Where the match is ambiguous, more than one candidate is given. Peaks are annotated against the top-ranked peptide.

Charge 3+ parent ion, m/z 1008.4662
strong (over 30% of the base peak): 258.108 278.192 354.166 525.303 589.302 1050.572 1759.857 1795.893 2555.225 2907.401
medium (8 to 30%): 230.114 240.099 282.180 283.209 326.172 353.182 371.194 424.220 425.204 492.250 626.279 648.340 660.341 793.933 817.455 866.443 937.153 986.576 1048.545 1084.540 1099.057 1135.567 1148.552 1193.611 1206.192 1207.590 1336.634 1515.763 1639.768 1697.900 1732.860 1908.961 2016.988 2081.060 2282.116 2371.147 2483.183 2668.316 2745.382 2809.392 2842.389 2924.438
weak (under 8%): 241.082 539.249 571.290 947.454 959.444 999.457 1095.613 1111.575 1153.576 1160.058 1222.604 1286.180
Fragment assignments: 492.25 = y4+; 589.30 = y5+; 660.34 = y6+; 1148.55 = y10+; 258.11 = b2+; 371.19 = b3+; 525.30 = y5-CH4SO+; 571.29 = y5-H2O+; 1050.57 = y10-H3PO4+; 1795.89 = y16-H3PO4+; 1908.96 = y17-H3PO4+; 2081.06 = y19-H3PO4+; 2555.23 = y24-H3PO4+; 2668.32 = y25-H3PO4+; 240.10 = b2-H2O+; 241.08 = b2-NH3+; 353.18 = b3-H2O+; 354.17 = b3-NH3+; 424.22 = b4-H2O+; 425.20 = b4-NH3+; 539.25 = b5-NH3+; 626.28 = b6-NH3+; 230.11 = a2+; 326.17 = LPD internal
Candidate peptides:
* QELANSSDATLPDRPLS(ph)PPLT(ph)APPTM(ox)K (0.90)
Theoretical neutral mass: 3022.3760 Da; Matched intensity: 44%; Bonds covered: 6 of 26; From protein: Rap1 GTPase-activating protein 2 (RAP1GAP2, Q684P5); Observed mass: 3022.377 Da

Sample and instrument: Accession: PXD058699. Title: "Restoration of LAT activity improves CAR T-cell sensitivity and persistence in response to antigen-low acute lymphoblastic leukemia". The material is from Homo sapiens. The study asks why CD22BBz CAR T-cells respond poorly to antigen-low leukemia, using SILAC phosphoproteomics. CD22BBz CAR Jurkat cells were co-incubated for 15 minutes with NALM6 cells expressing wild-type or low CD22. Heavy and light CAR-Jurkat cells were mixed per replicate, with label-flip in two of four replicates. Digestion: trypsin. Instrument for these spectra: Q Exactive HF-X. Where isotope peaks gave a fragment's charge, it was converted to its singly charged m/z.